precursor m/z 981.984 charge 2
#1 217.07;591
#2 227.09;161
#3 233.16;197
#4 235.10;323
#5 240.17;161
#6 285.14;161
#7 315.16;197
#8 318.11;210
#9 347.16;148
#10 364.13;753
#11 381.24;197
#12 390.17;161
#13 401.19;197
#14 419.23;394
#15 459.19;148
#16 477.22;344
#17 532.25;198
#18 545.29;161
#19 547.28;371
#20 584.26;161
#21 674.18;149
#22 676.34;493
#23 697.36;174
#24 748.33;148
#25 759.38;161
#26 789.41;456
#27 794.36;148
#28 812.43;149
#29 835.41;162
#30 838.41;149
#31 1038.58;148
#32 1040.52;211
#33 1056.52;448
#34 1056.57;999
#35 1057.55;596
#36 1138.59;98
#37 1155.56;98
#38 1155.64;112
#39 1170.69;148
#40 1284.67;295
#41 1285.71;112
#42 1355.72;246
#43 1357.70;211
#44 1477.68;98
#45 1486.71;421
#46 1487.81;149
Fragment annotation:
ion	m/z
y11	1056.57
y7	676.34
y8	789.41
y4	419.23
y6	547.28
y13	1284.67
y14	1355.72
Possible sequences:
  SEFLMADIPGIIEGASQGK (confidence 90%)
Mods: none
Calculated monoisotopic mass: 1961.9768 Da

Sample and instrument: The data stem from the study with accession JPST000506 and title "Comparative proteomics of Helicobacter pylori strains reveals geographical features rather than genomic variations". Sample conditions: organism: Helicobacter pylori. The enzyme used for digestion was trypsin.